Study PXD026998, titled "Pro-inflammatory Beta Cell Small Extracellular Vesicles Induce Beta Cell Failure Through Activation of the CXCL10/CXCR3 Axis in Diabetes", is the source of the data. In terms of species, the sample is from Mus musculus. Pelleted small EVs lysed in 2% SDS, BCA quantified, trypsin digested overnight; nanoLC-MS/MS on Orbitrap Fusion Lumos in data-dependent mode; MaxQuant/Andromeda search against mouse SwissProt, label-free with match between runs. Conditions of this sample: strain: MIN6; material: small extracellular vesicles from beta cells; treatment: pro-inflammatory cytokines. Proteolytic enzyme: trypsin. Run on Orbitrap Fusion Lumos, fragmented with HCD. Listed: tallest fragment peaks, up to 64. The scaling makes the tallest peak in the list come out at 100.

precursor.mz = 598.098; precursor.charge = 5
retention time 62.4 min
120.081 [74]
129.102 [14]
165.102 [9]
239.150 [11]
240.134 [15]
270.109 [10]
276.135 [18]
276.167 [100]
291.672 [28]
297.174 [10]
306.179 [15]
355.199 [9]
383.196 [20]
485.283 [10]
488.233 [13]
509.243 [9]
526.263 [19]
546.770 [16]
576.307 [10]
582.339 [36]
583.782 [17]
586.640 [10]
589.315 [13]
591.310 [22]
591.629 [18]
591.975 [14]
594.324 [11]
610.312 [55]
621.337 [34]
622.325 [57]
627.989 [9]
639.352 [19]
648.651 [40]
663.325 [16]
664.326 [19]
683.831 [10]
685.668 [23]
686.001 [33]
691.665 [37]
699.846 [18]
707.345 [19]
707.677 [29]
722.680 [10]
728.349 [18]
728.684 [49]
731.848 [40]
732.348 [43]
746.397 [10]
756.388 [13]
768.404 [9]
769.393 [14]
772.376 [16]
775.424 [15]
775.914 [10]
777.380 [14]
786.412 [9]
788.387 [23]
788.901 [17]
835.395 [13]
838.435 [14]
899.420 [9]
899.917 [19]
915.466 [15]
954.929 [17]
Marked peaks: 276.167 [y2 +TR], 663.325 [y11^2], 731.848 [y12^2 +H], 488.233 [y12^3], 788.387 [y13^2 +I], 591.310 [y15^3 +PV], 610.312 [y16^3 +G], 648.651 [y17^3 +D], 691.665 [y18^3 +E], 526.263 [b5], 639.352 [b6 +I], 786.412 [b7 +F], 699.846 [y12-CH4SO^2], 756.388 [y13-CH4SO^2], 239.150 [b2-H2O], 240.134 [b2-NH3], 509.243 [b5-NH3], 621.337 [b6-H2O], 622.325 [b6-NH3], 768.404 [b7-H2O], 769.393 [b7-NH3], 270.109 [PDG internal], 276.135 [FQ internal], 383.196 [PDGI internal], 120.081 [immonium F], 732.348 [y12^2 13C]
Possible peptides: {"QKPDGIFQEDGPVIHQEM(ox)IGGFRDTR": 0.90}
Calculated monoisotopic mass: 2985.4403 Da | Intensity explained: 54% | Bonds covered: 11 of 25 | Protein match: Complement C3 (C3, Q2UVX4) | Observed mass: 2985.454 Da | Stretches of unproven order: Q1-G5, P12-V13, Q16-D24, T25-R26